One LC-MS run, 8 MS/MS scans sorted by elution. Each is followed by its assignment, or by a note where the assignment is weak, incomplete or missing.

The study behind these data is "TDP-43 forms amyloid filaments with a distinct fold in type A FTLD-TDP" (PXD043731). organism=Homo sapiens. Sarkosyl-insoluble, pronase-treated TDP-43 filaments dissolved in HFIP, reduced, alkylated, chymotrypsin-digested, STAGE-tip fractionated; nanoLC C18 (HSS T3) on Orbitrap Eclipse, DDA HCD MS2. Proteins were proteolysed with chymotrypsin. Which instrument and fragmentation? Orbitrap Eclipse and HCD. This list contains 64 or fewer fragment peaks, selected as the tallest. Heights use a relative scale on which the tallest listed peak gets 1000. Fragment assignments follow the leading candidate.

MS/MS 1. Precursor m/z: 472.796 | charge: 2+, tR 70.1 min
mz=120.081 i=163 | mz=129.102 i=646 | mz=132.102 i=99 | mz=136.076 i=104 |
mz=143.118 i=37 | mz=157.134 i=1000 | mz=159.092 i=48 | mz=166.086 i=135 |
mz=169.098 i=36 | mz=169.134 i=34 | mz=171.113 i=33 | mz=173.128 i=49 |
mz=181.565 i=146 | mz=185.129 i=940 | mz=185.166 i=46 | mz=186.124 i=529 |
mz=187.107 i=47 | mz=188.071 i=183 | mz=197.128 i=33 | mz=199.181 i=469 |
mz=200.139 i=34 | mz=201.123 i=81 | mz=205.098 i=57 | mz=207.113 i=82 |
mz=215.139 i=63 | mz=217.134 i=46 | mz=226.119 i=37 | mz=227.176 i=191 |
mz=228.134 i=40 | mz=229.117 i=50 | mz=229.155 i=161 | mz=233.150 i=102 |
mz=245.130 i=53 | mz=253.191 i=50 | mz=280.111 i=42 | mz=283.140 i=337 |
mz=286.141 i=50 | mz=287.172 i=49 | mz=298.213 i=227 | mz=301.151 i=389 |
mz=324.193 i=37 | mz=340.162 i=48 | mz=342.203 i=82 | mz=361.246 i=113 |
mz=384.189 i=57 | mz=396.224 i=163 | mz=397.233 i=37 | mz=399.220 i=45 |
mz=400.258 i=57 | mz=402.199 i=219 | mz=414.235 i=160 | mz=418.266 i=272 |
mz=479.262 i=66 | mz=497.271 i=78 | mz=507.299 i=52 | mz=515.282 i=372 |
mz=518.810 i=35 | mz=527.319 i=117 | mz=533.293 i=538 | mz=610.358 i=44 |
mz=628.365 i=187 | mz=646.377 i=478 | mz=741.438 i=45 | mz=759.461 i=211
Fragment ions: a2 (157.13) | b2 (185.13) | y5 (533.29) | int(GK) (186.12) | y6 (646.38) | int(LI-CO) (199.18) | int(DGK) (301.15) | y5-H2O (515.28) | y4 (418.27) | b3 (298.21) | int(DGKT) (402.20) | y7 (759.46) | int(LI) (227.18) | y6-H2O (628.37) | int(IDGK) (414.24) | y3 (361.25) | y2 (233.15) | y1 (132.10) | int(IID) (342.20) | y4-NH3++ (201.12) | y2-H2O (215.14) | y4-H2O (400.26) | int(IDG) (286.14) | int(ID) (229.12) | int(GKT) (287.17)
Best candidate: ALIIDGKTL as its M+1 isotope
Match probability: 0.99

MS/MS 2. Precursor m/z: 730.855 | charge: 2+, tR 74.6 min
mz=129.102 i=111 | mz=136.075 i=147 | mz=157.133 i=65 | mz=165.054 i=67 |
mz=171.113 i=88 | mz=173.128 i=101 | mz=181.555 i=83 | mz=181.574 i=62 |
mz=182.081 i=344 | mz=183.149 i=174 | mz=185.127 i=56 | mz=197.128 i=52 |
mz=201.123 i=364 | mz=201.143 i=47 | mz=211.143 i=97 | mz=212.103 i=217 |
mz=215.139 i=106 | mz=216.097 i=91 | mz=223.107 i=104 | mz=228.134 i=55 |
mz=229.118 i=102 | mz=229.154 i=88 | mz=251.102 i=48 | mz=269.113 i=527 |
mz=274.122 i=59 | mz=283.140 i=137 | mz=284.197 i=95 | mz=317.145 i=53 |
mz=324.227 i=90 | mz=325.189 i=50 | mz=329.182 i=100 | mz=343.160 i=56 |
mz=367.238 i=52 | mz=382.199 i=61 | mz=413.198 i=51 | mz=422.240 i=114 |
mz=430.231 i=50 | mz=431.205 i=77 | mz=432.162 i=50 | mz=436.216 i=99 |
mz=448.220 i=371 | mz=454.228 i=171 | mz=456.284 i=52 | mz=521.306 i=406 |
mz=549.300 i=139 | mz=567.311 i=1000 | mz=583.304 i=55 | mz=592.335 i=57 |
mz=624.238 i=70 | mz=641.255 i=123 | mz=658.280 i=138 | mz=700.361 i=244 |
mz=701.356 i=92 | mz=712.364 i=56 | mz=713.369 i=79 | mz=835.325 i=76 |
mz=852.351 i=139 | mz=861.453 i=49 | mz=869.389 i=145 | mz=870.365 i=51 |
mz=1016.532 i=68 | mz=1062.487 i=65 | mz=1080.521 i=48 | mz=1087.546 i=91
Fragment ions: y2 (269.11) | a2 (201.12) | y1 (182.08) | Y immonium (136.08) | b8 (869.39) | b8-NH3 (852.35) | b6 (658.28) | b6-NH3 (641.26) | int(PNPI) (422.24) | b2 (229.12) | int(PII) (324.23) | b10-NH3 (1062.49) | y3 (382.20) | y5 (592.34) | b3 (343.16) | int(NPI) (325.19) | y2-H2O (251.10)
Best candidate: DLNSNNPNPIISY
Match probability: 0.99

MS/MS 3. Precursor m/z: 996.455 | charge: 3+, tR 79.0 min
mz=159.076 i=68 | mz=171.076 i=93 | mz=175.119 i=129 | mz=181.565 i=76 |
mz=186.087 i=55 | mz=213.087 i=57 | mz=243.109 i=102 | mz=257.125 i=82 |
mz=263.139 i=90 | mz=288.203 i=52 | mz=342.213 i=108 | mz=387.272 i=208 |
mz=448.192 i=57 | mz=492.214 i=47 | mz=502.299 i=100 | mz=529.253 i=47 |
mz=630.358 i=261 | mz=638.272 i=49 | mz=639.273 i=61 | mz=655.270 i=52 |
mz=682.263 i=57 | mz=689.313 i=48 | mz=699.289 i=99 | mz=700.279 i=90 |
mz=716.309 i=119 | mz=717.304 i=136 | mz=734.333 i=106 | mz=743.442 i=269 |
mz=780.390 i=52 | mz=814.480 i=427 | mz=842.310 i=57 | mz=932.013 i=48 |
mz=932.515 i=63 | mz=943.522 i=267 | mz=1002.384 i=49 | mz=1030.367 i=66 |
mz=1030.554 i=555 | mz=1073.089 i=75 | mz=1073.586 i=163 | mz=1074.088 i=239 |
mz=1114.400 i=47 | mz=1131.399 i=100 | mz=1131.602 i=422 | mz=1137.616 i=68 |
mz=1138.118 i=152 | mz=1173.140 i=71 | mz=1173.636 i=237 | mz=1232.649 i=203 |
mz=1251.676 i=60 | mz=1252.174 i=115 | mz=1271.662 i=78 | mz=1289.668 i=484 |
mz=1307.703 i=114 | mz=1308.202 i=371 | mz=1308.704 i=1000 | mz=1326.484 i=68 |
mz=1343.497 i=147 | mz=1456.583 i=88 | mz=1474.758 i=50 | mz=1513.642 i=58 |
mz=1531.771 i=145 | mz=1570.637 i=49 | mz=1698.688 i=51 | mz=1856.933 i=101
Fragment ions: y9 (1030.55) | y12 (1289.67) | y7 (814.48) | y10 (1131.60) | y6 (743.44) | y8 (943.52) | y5 (630.36) | y3 (387.27) | y11 (1232.65) | b12 (1343.50) | y15 (1531.77) | y1 (175.12) | int(GGQ) (243.11) | y18 (1856.93) | y4 (502.30) | b13 (1456.58) | y12-H2O (1271.66) | b12-NH3 (1326.48) | b2 (159.08) | b9 (1030.37) | int(PD) (213.09) | int(GQ) (186.09) | y2 (288.20) | b16 (1698.69) | y14 (1474.76) | b15 (1570.64) | a9 (1002.38) | b10-NH3 (1114.40)
Best candidate: ASMDNENMHTPDIGGQGTTSEAIQDVIR
Match probability: 0.99
Termini: one end was not made by the enzyme

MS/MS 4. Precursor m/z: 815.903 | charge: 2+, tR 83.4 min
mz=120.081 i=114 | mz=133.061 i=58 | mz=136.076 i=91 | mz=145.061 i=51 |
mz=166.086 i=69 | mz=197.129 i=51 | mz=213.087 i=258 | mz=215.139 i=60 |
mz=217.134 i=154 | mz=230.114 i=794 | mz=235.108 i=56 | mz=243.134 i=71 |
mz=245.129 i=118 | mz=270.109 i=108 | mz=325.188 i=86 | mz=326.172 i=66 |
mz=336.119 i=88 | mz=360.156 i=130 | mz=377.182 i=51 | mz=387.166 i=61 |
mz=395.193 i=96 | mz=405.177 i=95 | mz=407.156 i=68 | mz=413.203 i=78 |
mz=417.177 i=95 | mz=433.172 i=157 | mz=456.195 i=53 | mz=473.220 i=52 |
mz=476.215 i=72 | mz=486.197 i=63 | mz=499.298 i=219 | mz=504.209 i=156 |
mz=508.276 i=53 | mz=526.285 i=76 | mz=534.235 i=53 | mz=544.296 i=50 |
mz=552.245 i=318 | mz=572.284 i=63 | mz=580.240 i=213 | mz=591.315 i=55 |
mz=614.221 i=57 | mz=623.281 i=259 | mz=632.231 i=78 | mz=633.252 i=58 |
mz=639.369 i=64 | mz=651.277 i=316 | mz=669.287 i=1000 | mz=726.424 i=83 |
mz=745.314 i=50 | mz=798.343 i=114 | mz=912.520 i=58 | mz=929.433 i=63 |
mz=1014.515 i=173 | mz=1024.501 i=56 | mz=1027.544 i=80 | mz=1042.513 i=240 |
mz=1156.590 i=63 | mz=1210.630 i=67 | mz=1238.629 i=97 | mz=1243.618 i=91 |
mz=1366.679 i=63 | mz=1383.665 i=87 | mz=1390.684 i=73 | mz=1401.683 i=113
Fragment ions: y2 (230.11) | b2-H2O (213.09) | b12 (1401.68) | Y immonium (136.08) | b12-H2O (1383.67) | b4-H2O (413.20) | b5-H2O (526.29) | b3-H2O (326.17) | b6-H2O (639.37) | y1 (133.06) | b5 (544.30)
Best candidate: ETISLIIHYDSEPN
Match probability: 0.60

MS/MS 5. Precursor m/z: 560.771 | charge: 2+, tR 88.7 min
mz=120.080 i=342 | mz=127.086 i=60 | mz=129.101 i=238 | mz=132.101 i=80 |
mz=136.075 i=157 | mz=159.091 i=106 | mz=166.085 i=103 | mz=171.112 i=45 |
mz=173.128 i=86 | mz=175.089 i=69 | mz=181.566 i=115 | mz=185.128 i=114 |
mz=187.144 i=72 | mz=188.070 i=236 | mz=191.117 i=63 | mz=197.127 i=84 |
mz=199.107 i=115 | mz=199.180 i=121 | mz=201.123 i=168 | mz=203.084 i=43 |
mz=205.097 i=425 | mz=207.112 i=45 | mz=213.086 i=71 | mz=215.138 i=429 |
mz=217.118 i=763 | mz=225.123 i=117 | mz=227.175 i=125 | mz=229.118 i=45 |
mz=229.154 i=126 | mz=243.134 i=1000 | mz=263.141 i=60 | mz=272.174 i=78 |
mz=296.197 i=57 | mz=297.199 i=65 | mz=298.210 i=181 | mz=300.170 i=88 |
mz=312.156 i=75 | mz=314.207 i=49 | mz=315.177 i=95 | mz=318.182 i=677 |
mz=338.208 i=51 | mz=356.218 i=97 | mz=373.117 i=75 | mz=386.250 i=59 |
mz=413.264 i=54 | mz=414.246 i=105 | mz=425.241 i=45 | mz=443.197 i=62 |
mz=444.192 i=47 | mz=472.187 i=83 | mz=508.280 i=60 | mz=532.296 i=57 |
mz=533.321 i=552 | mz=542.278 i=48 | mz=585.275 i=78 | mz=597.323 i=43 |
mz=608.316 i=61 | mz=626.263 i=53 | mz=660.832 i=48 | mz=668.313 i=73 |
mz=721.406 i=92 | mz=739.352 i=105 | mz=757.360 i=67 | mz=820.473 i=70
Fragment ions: y2 (217.12) | F immonium (120.08) | y2-H2O (199.11) | b7-H2O (739.35) | b4 (472.19) | b5 (585.28) | b3 (373.12) | b6-H2O (668.31) | b7 (757.36) | a4 (444.19)
Best candidate: C(+57.02)PDVLTAFPT
Match probability: 0.99
Termini: one end was not made by the enzyme

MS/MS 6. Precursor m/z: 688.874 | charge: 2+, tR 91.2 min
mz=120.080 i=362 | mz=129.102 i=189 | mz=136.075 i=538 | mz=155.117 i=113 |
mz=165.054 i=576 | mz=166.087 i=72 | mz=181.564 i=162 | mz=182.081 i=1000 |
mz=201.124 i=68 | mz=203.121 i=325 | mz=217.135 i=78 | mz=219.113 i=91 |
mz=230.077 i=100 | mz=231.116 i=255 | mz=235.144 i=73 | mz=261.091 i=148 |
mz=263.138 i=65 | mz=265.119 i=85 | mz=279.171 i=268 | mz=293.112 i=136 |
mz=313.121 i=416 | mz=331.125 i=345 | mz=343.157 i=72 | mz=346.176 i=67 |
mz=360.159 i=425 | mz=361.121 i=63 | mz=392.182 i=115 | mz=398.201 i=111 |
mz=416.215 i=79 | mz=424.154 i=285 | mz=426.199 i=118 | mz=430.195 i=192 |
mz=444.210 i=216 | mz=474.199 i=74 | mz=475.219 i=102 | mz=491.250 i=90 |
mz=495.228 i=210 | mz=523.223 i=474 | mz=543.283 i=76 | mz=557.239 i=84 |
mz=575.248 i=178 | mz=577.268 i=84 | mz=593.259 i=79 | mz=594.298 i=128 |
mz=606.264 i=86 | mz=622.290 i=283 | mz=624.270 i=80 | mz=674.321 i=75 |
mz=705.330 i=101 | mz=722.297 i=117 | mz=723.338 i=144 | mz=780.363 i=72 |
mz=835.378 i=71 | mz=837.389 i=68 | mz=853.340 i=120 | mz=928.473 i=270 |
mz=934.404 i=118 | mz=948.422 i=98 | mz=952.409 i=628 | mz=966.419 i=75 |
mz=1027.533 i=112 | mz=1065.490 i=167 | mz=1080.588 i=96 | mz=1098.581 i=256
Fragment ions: F immonium (120.08) | b8 (928.47) | y2 (279.17) | b10 (1098.58) | b9 (1027.53) | b10-H2O (1080.59)
Best candidate: KVQSLQDEVAFL
Match probability: 0.35

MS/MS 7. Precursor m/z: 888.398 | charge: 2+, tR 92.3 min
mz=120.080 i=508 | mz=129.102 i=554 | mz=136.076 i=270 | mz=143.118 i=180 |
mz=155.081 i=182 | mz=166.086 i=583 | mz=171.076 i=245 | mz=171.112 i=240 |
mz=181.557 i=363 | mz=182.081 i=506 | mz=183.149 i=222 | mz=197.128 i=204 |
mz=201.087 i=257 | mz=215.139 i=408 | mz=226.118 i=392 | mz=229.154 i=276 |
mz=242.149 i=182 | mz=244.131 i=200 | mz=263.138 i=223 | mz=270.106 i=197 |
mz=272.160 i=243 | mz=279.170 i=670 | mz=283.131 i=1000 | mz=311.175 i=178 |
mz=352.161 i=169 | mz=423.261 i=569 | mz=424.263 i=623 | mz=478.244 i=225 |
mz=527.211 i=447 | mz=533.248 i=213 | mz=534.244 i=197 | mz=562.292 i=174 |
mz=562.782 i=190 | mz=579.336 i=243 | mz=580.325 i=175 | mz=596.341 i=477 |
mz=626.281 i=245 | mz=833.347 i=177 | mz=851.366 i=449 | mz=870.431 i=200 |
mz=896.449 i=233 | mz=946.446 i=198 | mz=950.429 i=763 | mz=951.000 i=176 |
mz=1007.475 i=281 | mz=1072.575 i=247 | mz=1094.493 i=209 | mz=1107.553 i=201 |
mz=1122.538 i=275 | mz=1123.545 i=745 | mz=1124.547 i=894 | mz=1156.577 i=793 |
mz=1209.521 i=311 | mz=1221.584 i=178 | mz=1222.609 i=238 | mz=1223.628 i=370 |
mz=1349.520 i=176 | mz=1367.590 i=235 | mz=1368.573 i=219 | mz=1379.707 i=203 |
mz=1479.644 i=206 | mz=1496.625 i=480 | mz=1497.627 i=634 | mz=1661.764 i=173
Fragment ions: b8 (950.43) | y2 (279.17) | y14-H2O (1497.63) | y1 (166.09) | F immonium (120.08) | b14 (1496.63) | b7 (851.37) | int(VGS-H2O) (226.12) | b11 (1209.52) | b13 (1367.59) | b4 (478.24) | b10 (1094.49) | int(VGS) (244.13) | b7-H2O (833.35)
Best candidate: KMAFDEEVGSDSAELF as its M+1 isotope
Match probability: 0.99

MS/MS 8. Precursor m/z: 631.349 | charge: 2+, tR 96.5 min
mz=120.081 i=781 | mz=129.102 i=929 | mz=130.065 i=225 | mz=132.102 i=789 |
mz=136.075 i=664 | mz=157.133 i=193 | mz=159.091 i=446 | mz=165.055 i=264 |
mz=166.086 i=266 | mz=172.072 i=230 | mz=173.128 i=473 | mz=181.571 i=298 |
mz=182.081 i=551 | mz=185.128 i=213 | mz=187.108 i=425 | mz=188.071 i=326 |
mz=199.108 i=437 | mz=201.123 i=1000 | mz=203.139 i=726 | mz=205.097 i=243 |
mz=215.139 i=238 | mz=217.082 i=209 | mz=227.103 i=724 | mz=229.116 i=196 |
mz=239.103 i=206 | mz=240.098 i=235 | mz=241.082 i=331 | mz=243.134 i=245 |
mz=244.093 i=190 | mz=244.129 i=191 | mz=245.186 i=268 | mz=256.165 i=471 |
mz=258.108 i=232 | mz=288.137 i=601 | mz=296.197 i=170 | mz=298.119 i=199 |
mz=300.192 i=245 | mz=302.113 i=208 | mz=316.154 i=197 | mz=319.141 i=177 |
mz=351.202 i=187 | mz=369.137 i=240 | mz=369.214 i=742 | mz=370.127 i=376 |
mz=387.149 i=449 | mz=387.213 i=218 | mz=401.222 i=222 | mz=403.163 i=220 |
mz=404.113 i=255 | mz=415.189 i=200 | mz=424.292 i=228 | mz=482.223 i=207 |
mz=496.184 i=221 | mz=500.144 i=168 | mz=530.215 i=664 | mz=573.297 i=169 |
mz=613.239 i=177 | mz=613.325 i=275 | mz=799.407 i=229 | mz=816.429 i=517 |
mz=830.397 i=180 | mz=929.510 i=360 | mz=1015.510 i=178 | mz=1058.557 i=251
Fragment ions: b2 (201.12) | y1 (132.10) | y2 (203.14) | b7 (816.43) | a2 (173.13) | b8 (929.51) | b9 (1058.56) | b7-NH3 (799.41) | b4-H2O (424.29) | y2-H2O (185.13)
Best candidate: LSKLMDQLEAL as its M+1 isotope
Match probability: 0.98